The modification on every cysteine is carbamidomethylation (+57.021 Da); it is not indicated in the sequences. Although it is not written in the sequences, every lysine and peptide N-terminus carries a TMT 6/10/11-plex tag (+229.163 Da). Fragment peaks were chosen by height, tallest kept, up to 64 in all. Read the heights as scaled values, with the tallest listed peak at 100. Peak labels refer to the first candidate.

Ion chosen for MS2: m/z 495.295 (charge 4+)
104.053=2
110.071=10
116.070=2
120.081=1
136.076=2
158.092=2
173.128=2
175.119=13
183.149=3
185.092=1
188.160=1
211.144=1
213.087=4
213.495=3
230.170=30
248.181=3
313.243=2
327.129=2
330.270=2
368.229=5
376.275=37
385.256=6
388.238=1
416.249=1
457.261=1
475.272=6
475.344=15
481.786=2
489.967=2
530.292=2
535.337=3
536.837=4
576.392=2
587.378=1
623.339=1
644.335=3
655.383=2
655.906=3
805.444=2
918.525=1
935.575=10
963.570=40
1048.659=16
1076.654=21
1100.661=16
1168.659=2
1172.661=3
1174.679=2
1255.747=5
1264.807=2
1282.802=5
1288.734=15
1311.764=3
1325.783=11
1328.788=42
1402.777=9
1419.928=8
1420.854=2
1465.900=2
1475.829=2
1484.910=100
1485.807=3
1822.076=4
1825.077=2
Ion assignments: 376.28: y1, 475.34: y2, 576.39: y3, 416.25: y11^4, 388.24: b2, 475.27: b3, 963.57: b5, 1076.65: b6, 1288.73: b8, 1402.78: b9, 457.26: b3-H2O, 1485.81: b10-H2O, 935.58: a5, 1048.66: a6, 327.13: PDN internal, 104.05: M immonium, 230.17: intact tag
Call: SASMKLPDNTVK
How sure: near certain
Runners-up: none
Modifications: only the fixed ones | Chemical formula: C78[13C]12H155N18[15N]3O25S | Intensity explained: 41% | Bonds covered: 9 of 11 | Protein match: Ladinin-1 (LAD1, O00515) | Location: 392-403 | Precursor neutral mass: 1977.151 Da

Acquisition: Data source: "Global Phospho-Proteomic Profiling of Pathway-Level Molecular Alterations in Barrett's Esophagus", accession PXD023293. Sample: Homo sapiens. Conditions of this sample: material: esophageal biopsy; multiplexed: Barrett's esophagus, paired adjacent normal and non-Barrett's control biopsies. Protein cleavage by trypsin. Acquisition instrument: Q Exactive HF-X. Charge deconvolution was applied to those fragments whose charge was readable.